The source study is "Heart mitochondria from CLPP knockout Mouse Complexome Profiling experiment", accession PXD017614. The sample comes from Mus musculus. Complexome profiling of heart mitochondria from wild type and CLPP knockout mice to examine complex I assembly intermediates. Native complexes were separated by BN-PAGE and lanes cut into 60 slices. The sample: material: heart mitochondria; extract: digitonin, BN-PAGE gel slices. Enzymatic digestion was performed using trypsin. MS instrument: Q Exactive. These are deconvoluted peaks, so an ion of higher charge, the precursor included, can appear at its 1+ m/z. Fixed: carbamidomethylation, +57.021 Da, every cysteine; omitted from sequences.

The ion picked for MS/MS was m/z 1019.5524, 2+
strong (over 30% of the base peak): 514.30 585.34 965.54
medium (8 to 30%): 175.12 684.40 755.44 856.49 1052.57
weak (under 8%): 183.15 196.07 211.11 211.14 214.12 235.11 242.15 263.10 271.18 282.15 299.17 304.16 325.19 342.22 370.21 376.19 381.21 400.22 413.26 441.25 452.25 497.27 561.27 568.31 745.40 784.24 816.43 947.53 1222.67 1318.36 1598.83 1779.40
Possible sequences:
1) VAAGAKEVSVFGAVSELFTR [unlikely, 35%]
Neutral mass: 2037.090 Da
Fragment matches:
m/z 175.12: y1
m/z 242.15: b3
m/z 271.18: a4
m/z 299.17: b4
m/z 342.22: a5
m/z 370.21: b5
m/z 1598.83: b17-NH3